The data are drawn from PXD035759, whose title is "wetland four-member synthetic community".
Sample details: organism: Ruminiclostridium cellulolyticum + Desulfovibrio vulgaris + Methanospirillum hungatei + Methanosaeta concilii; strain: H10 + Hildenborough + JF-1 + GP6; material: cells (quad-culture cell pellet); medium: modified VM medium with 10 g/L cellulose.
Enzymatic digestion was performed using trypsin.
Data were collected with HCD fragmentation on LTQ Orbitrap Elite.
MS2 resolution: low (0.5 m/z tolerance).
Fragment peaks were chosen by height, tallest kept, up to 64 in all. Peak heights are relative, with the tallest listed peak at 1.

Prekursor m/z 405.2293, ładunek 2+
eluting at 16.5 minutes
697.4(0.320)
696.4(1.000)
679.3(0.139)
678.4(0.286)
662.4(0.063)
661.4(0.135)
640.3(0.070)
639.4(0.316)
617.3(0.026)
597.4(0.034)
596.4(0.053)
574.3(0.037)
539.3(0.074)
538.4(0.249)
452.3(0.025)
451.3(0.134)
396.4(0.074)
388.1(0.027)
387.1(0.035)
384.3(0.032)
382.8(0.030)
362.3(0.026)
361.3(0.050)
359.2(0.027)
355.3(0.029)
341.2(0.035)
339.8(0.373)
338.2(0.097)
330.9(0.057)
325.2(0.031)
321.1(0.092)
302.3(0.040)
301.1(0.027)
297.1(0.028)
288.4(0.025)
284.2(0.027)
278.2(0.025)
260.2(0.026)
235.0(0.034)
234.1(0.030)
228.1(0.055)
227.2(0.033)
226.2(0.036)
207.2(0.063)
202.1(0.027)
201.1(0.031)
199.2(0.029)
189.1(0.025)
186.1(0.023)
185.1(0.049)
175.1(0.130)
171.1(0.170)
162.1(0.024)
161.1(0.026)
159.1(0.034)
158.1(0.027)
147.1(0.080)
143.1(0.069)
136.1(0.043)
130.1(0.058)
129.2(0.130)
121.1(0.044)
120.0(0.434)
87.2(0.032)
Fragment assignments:
* 175.1 = y_1 +R
* 338.2 = y_2 +Y
* 451.3 = y_3 +L
* 538.4 = y_4 +S
* 639.4 = y_5 +T
* 696.4 = y_6 +G
* 171.1 = b_2 +IG
* 359.2 = b_4 +TS
* 158.1 = y_1-NH3
* 321.1 = y_2-NH3
* 678.4 = y_6-H2O
* 339.8 = y_6-H2O^2
* 341.2 = b_4-H2O
* 617.3 = b_6-H2O
* 143.1 = a_2
* 136.1 = Imm-Y
* 452.3 = y_3 iso1
* 539.3 = y_4 iso1
* 640.3 = y_5 iso1
* 697.4 = y_6 iso1
Sequence: IGTSLYR
Confidence in the match: high, 99%
Modifications: none; Monoisotopic mass: 808.4443 Da; Explained intensity: 60%; Bonds covered: 6 of 6; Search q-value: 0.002; Neutral mass: 808.444 Da